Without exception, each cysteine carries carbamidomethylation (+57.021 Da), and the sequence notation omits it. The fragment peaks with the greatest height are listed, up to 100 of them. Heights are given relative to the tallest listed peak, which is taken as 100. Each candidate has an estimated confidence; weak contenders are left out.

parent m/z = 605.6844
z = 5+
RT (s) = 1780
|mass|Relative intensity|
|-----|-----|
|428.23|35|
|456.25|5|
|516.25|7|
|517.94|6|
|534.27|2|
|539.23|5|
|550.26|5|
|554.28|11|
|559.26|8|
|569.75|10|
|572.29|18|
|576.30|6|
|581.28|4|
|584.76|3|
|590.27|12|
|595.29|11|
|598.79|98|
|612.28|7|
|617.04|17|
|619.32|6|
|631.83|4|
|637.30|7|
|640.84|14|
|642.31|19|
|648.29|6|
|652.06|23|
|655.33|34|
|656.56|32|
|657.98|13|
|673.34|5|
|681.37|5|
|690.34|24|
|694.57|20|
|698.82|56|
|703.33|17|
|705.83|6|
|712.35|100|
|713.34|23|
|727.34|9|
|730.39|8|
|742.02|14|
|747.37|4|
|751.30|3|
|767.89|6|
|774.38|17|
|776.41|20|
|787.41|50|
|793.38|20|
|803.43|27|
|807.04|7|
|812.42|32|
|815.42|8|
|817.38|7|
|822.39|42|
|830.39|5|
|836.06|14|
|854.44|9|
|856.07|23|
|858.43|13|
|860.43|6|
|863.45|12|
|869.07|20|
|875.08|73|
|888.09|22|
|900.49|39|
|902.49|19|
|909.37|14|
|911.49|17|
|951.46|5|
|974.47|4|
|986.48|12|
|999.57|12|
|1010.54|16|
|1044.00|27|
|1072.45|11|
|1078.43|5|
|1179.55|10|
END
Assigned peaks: 428.23: y6^2+, 550.26: y8^2+ +ED, 598.79: y9^2+ +P, 655.33: y10^2+ +L, 712.35: y11^2+ +N, 776.41: y12^2+ +K, 517.94: y12^3+, 572.29: y13^3+ +Y, 986.48: y16^2+ +AGE, 657.98: y16^3+, 1044.00: y17^2+ +D, 742.02: y18^3+ +H, 774.38: y19^3+ +P, 793.38: y20^3+ +G, 822.39: y21^3+ +S, 856.07: y22^3+ +T, 875.08: y23^3+ +G, 1179.55: y9-17, 590.27: y9-17^2+, 703.33: y11-18^2+, 767.89: y12-17^2+
Putative IDs:
- TNWGTSGPHDAGEYKNLPEDTEFFRR (99%)
PTMs: none
Elemental formula: C133H190N38O44
Calculated mass: 3023.3798 Da
Intensity explained: 45%
Cleavages seen: 15 of 25
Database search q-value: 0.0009
Neutral mass: 3023.386 Da
Residues the ladder does not order: T1-W3, A11-E13, E19-D20, T21-R26

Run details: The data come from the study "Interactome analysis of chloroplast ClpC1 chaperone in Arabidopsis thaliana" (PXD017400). The sample under study is from Arabidopsis thaliana. Sample details: material: rosette leaf, StrepTactin affinity eluate. The peptides result from digestion with trypsin. MS instrument: Q Exactive.